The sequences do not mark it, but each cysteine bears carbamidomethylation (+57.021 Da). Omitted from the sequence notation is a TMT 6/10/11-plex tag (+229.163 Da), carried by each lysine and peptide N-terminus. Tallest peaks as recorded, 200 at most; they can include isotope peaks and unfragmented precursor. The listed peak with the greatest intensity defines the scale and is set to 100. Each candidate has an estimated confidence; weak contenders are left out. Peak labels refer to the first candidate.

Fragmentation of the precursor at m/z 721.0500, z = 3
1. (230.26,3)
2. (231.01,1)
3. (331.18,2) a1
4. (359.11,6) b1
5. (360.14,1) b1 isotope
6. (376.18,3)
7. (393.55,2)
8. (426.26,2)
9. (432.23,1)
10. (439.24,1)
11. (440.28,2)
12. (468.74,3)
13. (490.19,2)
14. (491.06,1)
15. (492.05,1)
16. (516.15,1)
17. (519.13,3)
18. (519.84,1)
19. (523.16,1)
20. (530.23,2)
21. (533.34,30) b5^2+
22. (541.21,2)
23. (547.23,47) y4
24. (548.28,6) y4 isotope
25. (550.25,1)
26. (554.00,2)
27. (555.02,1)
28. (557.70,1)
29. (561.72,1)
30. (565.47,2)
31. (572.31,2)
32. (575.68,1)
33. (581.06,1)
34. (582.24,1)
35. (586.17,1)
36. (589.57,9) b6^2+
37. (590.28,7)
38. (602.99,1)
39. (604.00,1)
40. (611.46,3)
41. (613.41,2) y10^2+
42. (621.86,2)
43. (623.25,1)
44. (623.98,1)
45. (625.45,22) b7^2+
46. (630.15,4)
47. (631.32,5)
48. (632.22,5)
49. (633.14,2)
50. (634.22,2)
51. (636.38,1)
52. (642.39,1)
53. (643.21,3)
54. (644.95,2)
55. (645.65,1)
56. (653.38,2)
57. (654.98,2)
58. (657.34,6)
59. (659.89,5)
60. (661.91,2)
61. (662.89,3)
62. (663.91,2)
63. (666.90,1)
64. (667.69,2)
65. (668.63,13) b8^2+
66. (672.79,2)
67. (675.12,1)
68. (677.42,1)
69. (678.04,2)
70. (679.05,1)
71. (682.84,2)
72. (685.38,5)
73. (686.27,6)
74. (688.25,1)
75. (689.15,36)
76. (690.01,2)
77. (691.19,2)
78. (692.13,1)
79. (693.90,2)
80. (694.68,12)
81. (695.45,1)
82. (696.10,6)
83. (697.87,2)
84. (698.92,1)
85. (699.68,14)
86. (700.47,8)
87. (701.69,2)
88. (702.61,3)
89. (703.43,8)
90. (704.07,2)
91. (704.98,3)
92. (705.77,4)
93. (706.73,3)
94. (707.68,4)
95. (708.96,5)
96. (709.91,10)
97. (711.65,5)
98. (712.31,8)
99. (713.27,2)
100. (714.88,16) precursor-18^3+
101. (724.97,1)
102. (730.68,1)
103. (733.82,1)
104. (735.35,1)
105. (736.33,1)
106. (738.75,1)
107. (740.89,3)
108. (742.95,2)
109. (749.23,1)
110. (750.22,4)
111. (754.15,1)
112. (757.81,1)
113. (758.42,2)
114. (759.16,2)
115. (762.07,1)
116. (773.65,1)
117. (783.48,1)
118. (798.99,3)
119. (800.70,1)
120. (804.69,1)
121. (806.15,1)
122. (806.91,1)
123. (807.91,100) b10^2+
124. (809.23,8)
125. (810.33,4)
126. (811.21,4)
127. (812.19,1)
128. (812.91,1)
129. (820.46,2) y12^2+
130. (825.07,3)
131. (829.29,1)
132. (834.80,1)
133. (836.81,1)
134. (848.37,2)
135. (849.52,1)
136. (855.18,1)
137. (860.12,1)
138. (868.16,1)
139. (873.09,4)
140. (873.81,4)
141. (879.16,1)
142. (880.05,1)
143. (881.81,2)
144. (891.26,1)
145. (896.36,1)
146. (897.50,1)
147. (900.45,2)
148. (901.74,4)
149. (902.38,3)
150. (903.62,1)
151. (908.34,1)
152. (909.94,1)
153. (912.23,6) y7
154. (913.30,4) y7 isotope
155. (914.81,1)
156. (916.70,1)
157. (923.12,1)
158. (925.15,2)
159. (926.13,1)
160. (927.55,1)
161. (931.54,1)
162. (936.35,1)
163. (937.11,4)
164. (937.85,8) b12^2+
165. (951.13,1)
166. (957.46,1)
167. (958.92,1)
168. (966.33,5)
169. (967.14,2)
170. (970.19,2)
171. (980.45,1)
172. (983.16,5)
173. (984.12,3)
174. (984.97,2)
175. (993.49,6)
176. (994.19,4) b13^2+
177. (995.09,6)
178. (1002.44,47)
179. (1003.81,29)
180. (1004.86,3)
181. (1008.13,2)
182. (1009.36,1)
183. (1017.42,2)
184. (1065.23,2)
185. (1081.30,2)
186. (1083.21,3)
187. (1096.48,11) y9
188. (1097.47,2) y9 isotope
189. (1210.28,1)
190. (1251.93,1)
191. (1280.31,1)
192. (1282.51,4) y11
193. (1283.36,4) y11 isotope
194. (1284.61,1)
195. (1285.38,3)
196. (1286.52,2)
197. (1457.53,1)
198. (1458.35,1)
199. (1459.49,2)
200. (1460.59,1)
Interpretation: EYKGELASYDMQLR (prob. 99%)
Modified residues: only the fixed ones
Formula: C90[13C]8H155N21[15N]2O29S
Error: -0.4 ppm
Backbone bonds with an ion: 11 of 13
Neutral mass: 2160.128 Da
Order not shown by the fragments: Y9-D10, M11-Q12

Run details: The material is from Mus musculus. enzyme=trypsin. Ions fragmented via CID. Fragment tolerance: 0.5 m/z.